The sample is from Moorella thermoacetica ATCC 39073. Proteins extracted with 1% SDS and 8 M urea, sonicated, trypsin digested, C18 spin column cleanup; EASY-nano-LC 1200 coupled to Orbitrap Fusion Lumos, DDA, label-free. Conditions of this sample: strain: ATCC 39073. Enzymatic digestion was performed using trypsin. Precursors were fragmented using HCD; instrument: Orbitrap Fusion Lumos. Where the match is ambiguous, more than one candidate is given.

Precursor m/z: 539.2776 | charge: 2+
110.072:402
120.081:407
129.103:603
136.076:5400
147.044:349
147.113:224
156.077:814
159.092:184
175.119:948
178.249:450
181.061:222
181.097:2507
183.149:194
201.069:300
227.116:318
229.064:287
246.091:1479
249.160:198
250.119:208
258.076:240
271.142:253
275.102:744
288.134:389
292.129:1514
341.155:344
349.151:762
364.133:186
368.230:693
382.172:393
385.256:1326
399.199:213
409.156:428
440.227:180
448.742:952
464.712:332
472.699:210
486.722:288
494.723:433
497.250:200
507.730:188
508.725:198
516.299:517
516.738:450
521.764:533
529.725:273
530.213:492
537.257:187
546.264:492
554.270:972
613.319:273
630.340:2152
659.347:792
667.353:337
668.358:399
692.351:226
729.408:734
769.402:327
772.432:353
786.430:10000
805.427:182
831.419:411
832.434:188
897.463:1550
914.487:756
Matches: {"YQGVNMPIR": 0.99}
Precursor error: -2.8 ppm
Bond coverage: 7 of 8
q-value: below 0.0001
Measured neutral mass: 1076.541 Da
Stretches of unproven order: P7-I8
Assigned peaks:
786.43 → y7
136.08 → immonium Y
630.34 → y5
897.46 → y8-NH3
292.13 → b2
246.09 → internal-NM
385.26 → y3
175.12 → y1
349.15 → b3
914.49 → y8
275.10 → b2-NH3
729.41 → y6
368.23 → y3-NH3
516.30 → y4
769.40 → y7-NH3
613.32 → y5-NH3
271.14 → internal-GVN
399.20 → internal-QGVN